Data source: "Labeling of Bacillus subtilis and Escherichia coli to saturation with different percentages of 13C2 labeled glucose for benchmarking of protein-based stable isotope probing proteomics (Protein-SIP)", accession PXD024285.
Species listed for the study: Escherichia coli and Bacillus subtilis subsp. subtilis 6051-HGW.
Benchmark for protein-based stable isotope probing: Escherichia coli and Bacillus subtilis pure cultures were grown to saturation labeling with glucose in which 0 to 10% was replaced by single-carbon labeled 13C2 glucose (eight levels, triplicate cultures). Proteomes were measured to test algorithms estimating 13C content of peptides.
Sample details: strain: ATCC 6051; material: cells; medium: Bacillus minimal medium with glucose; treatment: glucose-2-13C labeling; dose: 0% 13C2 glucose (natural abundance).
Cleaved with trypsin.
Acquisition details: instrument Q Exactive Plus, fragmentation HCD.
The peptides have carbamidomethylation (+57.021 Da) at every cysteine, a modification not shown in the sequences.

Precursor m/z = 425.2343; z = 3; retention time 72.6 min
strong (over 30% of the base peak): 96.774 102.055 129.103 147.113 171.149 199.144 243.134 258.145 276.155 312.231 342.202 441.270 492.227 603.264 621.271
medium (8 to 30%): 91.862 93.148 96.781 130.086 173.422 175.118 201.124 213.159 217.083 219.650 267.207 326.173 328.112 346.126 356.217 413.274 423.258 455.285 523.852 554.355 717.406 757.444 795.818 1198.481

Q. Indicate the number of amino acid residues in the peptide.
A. Length: 11 residues.

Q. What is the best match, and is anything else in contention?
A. {"VVIELVESEEK": "confident, 99%"}

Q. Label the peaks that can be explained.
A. 147.11 -> y1 +K | 276.16 -> y2 +E | 492.23 -> y4 +SE | 621.27 -> y5 +E | 199.14 -> b2 +VV | 312.23 -> b3 +I | 441.27 -> b4 +E | 554.36 -> b5 +L | 129.10 -> y1-H2O | 130.09 -> y1-NH3 | 258.15 -> y2-H2O | 603.26 -> y5-H2O | 423.26 -> b4-H2O | 171.15 -> a2 | 413.27 -> a4 | 213.16 -> int. VI | 217.08 -> int. ES | 243.13 -> int. IE | 328.11 -> int. ESE-H2O | 342.20 -> int. VIE | 346.13 -> int. ESE | 356.22 -> int. IEL | 455.29 -> int. VIEL | 102.06 -> immonium E

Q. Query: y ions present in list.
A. y1, y2, y4 and y5.

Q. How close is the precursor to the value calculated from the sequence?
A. The mass error is -0.2 ppm, as the calculated m/z is 425.2344.

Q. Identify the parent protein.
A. Co-chaperonin GroES (groES, P28599, Bacillus subtilis), residues 9 to 19.

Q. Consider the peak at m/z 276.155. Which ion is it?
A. Assignment for m/z 276.155: y2, i.e. the last 2 residues (EK), charge 1+.